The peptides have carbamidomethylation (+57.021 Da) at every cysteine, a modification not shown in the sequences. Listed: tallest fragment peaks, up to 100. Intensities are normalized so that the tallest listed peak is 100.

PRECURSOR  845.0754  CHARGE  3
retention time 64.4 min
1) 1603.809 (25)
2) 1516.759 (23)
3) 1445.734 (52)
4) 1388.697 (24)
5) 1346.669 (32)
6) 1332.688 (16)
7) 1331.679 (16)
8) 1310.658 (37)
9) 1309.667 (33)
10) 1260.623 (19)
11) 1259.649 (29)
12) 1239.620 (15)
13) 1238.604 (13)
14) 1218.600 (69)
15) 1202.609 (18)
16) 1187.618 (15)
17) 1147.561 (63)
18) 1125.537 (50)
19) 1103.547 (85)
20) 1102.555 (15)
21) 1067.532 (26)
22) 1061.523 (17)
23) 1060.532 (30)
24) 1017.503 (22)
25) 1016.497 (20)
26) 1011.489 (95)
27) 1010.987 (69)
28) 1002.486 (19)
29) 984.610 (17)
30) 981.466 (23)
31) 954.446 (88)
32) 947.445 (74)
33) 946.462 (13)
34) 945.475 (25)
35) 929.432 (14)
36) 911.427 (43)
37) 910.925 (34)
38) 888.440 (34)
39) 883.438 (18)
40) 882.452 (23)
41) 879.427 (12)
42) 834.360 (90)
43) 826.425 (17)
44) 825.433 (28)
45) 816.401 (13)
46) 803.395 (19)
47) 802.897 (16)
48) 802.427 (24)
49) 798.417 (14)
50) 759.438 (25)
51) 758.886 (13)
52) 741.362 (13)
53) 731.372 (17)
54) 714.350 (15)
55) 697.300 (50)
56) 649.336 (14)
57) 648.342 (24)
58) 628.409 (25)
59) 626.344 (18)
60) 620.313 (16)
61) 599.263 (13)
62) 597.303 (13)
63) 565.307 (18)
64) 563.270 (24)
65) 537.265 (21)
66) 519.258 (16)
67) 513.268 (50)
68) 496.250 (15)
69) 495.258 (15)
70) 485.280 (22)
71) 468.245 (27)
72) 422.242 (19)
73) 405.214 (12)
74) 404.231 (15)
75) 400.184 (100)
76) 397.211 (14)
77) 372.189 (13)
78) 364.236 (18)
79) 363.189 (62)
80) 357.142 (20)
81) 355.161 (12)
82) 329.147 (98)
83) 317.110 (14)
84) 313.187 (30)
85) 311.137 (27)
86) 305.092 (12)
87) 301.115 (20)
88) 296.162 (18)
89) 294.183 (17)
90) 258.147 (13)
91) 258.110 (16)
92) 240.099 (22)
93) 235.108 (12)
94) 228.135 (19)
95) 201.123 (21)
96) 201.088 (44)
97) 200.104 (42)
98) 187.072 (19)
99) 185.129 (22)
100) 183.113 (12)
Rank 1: AEQALLSGCSAGGLASILHCDQFK (99%)
PTMs: only the fixed ones | Molecular formula: C107H173N31O36S2 | Calculated monoisotopic mass: 2532.2101 Da | Precursor mass error: -2.3 ppm | Explained intensity: 56% | Order taken from the database: A1-E2, G8-C9, F23-K24
Assigned peaks: 183.113 (internal LS-18), 185.129 (internal AL), 200.104 (internal QA), 201.088 (b2), 201.123 (internal LS), 228.135 (internal GGL), 240.099 (internal EQ-18), 258.110 (internal EQ), 258.147 (internal LSG), 294.183 (y2), 305.092 (internal SGC), 311.137 (b3-18), 313.187 (internal QAL), 329.147 (b3), 364.236 (internal ILH), 372.189 (a4), 400.184 (b4), 404.231 (y3-18), 405.214 (y3-17), 422.242 (y3), 495.258 (b5-18), 513.268 (b5), 519.258 (y4-18), 537.265 (y4), 697.300 (y5), 758.886 (y14^2+), 834.360 (y6), 910.925 (y17^2+), 911.427 (y17^2+ M+1), 929.432 (y7-18), 947.445 (y7), 954.446 (y18^2+), 1010.987 (y19^2+), 1011.489 (y19^2+ M+1), 1060.532 (y8), 1067.532 (y20^2+), 1147.561 (y9), 1218.600 (y10), 1331.679 (y11), 1332.688 (y11 M+1), 1388.697 (y12), 1445.734 (y13), 1516.759 (y14), 1603.809 (y15)

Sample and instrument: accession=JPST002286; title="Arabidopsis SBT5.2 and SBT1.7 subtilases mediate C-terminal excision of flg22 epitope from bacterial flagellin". Sample details: organism: Arabidopsis thaliana; strain: Columbia; material: submerged culture medium; genotype: wild type; medium: B5 liquid medium with 1% sucrose; extract: Lys-C/trypsin digest. Digestion protease: trypsin. Fragmentation by HCD; spectra measured on Q Exactive.